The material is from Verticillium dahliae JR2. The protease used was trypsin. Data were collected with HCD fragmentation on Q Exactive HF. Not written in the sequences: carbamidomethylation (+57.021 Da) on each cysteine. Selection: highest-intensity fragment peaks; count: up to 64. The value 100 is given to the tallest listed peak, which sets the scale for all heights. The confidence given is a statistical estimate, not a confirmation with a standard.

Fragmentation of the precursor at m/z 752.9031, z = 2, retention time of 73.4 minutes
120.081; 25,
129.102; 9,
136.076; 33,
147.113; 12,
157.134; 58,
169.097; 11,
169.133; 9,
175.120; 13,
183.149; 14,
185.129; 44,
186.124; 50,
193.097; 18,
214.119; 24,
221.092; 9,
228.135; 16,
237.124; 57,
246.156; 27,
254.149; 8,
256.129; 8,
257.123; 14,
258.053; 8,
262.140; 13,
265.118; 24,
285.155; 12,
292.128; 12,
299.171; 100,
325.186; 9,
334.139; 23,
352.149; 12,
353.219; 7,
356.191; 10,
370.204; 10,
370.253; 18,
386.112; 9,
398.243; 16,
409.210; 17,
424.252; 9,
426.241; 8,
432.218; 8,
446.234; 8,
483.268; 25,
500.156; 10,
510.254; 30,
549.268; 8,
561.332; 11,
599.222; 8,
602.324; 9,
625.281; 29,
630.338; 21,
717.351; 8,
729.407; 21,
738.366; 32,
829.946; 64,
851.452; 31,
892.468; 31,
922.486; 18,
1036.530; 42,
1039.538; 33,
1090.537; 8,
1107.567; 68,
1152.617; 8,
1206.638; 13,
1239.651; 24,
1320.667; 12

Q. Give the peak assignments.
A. 147.113 y1; 262.140 y2; 409.210 y3; 510.254 y4; 625.281 y5; 738.366 y6; 851.452 y7; 922.486 y8; 1036.530 y9; 1107.567 y10; 1206.638 y11; 1320.667 y12; 185.129 b2; 299.171 b3; 398.243 b4; 129.102 y1-18; 1090.537 y10-17; 157.134 a2; 186.124 internal NV-28; 214.119 internal NV; 228.135 internal LN; 257.123 internal ANA; 285.155 internal NVA; 356.191 internal VANA; 120.081 imm. F

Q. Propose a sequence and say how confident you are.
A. ALNVANAIIDTFDK
Probability: 0.99

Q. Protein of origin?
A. Alpha-mannosidase (BJF96_g2169, A0AA45APC9), residues 294 to 307; number of other genes with the same peptide: 1.

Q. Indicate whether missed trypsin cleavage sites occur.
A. No, none.